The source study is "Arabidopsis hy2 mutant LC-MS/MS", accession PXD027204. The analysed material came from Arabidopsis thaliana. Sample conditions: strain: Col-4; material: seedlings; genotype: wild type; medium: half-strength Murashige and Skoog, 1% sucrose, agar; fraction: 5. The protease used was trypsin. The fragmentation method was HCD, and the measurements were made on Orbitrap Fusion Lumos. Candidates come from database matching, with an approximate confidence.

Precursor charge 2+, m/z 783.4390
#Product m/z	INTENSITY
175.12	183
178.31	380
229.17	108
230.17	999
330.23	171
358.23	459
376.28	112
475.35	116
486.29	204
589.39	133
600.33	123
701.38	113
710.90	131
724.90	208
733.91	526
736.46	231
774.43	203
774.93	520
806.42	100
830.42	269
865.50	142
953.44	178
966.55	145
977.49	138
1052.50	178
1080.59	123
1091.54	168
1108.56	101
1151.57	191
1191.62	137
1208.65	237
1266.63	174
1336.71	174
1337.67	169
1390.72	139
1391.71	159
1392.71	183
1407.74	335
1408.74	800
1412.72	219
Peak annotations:
475.35  y2
589.39  y3
736.46  y4
865.50  y5
966.55  y6
1080.59  y7
1208.65  y8
358.23  b1
486.29  b2
600.33  b3
701.38  b4
830.42  b5
977.49  b6
1091.54  b7
724.90  b8²⁺
1191.62  y8-NH3
330.23  a1
774.43  p-H2O²⁺
774.93  p-NH3²⁺
230.17  tag ion
Best candidate: (tmt)-QQNTEFNK(tmt)V
Probability: 99%
PTMs: a TMT 6/10/11-plex tag on the N-terminus and a TMT 6/10/11-plex tag on K8
Molecular formula: C63[13C]8H114N16[15N]2O21
Calculated monoisotopic mass: 1564.8615 Da
Mass error: +1.2 ppm
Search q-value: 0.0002
Source protein: (thale cress) hypothetical protein (At1g68220, A0A178W4G9)
Location: 193-201
Organism: Arabidopsis thaliana
Precursor neutral mass: 1564.863 Da